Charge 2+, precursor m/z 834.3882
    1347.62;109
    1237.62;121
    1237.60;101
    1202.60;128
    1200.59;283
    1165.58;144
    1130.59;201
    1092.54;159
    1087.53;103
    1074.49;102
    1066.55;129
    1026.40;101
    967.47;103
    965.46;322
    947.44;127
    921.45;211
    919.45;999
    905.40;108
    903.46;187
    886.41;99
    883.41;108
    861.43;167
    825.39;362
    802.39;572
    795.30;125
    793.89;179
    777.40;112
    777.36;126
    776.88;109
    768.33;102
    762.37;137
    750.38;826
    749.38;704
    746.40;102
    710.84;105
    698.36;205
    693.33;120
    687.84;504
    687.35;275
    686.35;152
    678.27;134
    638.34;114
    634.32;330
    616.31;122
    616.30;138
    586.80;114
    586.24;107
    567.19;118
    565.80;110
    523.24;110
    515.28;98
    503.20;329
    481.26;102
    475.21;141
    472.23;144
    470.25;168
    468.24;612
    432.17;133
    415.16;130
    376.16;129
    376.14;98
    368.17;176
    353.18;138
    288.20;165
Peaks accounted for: y8+ (965.46) | y10+ +TV (1165.58) | y12++ +HA (687.35) | b3+ +M(+15.99)FH (432.17) | b4+ +A (503.20) | b3-CH4SO+ (368.17) | b5-H2O+ (586.24) | a4+ (475.21) | precursor-CH4SO++ (802.39) | precursor-H2O++ (825.39)
Matches:
#1 M(+15.99)FHATVATENEVFR [probable]
Mods: oxidation on M1 | Monoisotopic mass: 1666.7773 Da | Precursor error: -9.3 ppm | Bond coverage: 4 of 13 | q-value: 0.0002 | From protein: Gamma-interferon-inducible protein 16 (IFI16, Q16666) | Species: Homo sapiens | Observed mass: 1666.762 Da | Residues the ladder does not order: M1-F2, T5-V6, A7-R14

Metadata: The sample analysed here came from Homo sapiens. Proteolysis: trypsin. The peptides were measured on autoflex.